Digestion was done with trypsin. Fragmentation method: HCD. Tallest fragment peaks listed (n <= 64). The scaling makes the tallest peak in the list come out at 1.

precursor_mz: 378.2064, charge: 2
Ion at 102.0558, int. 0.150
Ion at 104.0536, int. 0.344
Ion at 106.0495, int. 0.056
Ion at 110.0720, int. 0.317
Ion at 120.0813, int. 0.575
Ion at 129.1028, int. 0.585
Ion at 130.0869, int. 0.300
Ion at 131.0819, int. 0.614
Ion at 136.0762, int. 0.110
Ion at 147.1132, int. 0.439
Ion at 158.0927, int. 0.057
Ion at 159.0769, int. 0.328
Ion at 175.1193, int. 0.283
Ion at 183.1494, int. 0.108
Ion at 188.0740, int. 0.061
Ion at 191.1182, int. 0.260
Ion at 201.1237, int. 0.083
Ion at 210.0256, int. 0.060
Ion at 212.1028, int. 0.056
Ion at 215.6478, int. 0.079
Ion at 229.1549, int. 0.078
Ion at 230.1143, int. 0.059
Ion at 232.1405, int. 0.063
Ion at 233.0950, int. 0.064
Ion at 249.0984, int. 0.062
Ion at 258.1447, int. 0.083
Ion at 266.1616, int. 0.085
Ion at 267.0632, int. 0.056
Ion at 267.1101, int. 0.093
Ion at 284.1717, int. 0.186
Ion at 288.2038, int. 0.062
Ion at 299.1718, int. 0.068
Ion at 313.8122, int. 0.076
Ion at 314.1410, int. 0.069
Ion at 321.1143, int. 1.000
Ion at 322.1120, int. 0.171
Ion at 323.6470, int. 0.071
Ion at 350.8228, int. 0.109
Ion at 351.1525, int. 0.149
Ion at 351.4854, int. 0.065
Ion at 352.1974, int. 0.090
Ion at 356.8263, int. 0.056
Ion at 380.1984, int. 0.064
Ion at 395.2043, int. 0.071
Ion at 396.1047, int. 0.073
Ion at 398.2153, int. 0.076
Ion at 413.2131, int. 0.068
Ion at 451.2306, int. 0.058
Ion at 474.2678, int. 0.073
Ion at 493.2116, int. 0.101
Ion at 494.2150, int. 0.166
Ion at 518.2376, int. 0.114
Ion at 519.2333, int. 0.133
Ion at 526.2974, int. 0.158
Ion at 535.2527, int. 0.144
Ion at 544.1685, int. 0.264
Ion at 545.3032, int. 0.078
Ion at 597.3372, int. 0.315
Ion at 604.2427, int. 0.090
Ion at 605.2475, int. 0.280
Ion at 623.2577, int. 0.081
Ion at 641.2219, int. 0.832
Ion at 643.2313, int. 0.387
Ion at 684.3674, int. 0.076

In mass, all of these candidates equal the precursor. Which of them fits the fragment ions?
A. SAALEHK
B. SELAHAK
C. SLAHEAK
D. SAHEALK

Answer: A, SAALEHK. Matched b and y ions per candidate: 8 for A, 1 for B, 2 for C and 4 for D.

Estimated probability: 0.98
Fragment annotation: 147.1132: y1; 284.1717: y2; 413.2131: y3; 526.2974: y4; 597.3372: y5; 299.1718: y5++; 159.0769: b2; 230.1143: b3; 129.1028: y1-H2O; 130.0869: y1-NH3; 266.1616: y2-H2O; 395.2043: y3-H2O; 212.1028: b3-H2O; 131.0819: a2; 451.2306: ALEH internal; 102.0558: imm(E); 110.0720: imm(H)